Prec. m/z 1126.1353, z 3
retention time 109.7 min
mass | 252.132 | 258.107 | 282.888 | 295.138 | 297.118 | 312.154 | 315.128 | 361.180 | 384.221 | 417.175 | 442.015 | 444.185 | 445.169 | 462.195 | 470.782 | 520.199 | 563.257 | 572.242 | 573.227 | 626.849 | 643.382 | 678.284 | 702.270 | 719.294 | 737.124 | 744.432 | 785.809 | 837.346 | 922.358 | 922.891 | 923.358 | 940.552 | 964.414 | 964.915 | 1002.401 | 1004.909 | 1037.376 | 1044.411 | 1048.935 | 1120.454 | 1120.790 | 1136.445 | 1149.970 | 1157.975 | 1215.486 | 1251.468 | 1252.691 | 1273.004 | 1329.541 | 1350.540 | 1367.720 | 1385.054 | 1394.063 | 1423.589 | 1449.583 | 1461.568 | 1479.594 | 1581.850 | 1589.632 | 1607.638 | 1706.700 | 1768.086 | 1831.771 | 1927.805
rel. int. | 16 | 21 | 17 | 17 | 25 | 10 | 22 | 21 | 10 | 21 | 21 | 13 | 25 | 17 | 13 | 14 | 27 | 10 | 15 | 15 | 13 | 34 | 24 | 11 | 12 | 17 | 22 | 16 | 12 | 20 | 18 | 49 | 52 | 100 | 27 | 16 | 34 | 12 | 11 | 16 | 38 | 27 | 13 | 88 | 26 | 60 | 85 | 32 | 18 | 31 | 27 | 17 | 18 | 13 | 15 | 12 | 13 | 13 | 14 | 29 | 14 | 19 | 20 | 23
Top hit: QADFQEIDDPVDC[Carbamidomethyl]HVEQVDVDEDDIC[Carbamidomethyl]DR - near certain
Mods: carbamidomethylation on C13 and carbamidomethylation on C26 | Precursor mass error: +1.8 ppm | Cleavages seen: 17 of 27 | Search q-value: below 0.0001 | Observed mass: 3375.384 Da | Residues whose order the peaks leave open: Q1-D3, P10-D12, C13-H14, E16-Q17, E22-D23, I25-R28
Assignments:
258.107: int. QE
297.118: b3-H2O
312.154: int. DPV
315.128: b3
444.185: b4-H2O
445.169: b4-NH3
462.195: b4
520.199: int. DFQE
563.257: y4
572.242: b5-H2O
573.227: b5-NH3
678.284: y5
702.270: b6-NH3
719.294: b6
922.358: y7
1002.401: y16++
1004.909: b17-H2O++
1037.376: y8
1044.411: b9-H2O
1120.454: precursor-NH3+++
1120.790: precursor-NH3+++ iso1
1136.445: y9
1157.975: y19++
1215.486: y20++
1251.468: y10
1273.004: y21++
1329.541: y22++
1350.540: y11
1385.054: y23-H2O++
1394.063: y23++
1449.583: y24-NH3++
1461.568: y12-NH3
1589.632: y13-H2O
1607.638: y13
1706.700: y14

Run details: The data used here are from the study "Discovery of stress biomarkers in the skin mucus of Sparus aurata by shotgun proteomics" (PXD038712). The sample material stems from Sparus aurata. Sample conditions: material: skin mucus; treatment: repeated net-handling. Protease used: trypsin. The instrument in this experiment was Q Exactive.